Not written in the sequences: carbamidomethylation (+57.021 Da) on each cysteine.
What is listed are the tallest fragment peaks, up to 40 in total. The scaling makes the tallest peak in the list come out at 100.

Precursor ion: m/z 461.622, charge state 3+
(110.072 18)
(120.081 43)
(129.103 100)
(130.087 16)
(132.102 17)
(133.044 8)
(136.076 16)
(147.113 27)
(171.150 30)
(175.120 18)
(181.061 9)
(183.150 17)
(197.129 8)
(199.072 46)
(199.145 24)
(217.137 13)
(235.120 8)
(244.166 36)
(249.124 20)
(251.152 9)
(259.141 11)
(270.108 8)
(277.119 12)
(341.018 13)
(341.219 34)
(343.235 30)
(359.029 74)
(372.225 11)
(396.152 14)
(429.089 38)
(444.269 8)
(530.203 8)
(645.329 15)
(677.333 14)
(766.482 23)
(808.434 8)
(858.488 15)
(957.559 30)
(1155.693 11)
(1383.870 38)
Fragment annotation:
147.113 → y1
343.235 → y3
858.488 → y7
957.559 → y8
1155.693 → y10
129.103 → y1-H2O
130.087 → y1-NH3
341.219 → y6-NH3++
133.044 → immonium C(cam)
Proposed peptide: KVVVVCNLKPVK
Assignment confidence: fairly confident, 90%
Calculated mass: 1381.8479 Da
Explained intensity: 30%
Protein match: tRNA-binding domain-containing protein (SMACR_01042, A0A8S8ZTN3)
Species: Sordaria macrospora
Measured neutral mass: 1381.844 Da
Order not shown by the fragments: K1-V2, C6-K9, P10-V11

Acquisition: The specimen is from Sordaria macrospora. Recorded for this sample: material: mycelium; medium: Sordaria Westergaard's medium with 50 nM biotin and 40 mg/L arginine; time: 4 days growth; treatment: biotin boost 10 µM, 30 min; extract: biotin affinity purification (Strep-Tactin). Protein cleavage by trypsin. The data come from Q Exactive HF. Where isotope peaks gave a fragment's charge, it was converted to its singly charged m/z.